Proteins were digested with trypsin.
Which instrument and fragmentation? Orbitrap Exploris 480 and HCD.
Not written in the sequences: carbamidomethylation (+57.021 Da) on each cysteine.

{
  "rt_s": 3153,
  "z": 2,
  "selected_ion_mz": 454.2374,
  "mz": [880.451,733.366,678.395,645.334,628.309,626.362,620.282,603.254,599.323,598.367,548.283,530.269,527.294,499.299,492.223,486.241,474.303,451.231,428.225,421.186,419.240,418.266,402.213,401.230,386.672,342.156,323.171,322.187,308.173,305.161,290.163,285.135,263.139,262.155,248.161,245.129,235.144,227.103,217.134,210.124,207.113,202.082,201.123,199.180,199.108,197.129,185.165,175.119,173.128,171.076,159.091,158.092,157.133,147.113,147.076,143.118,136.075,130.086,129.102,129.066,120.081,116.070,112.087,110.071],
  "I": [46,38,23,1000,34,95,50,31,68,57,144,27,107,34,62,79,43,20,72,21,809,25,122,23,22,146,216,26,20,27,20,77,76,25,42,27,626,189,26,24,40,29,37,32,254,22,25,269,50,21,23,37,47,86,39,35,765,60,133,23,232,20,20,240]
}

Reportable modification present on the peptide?
None.

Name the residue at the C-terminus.
Arginine (R).

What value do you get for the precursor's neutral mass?
Take the m/z, subtract 1.00728, multiply what remains by 2, and you get 906.460 Da.

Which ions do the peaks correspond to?
y1 175.119
y2 322.187
y3 419.240
y4 548.283
y5 645.334
y5²⁺ 323.171
b2 263.139
y1-NH3 158.092
y2-NH3 305.161
y3-H2O 401.230
y3-NH3 402.213
y4-H2O 530.269
y5-NH3 628.309
b2-H2O 245.129
a2 235.144
VP internal 197.129
PE-CO internal 199.108
PE internal 227.103
Imm-R-NH3 112.087
Imm-F 120.081
Imm-Y 136.075

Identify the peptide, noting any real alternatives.
YVPEPFR
Certainty: near certain
Likely co-fragmented peptide: RAAEVVLQAMDR, charge 3, m/z 453.58; its peaks: y3 421.186, b4 428.225, y4 492.223, b5 527.294, y5 620.282, b6 626.362, y6 733.366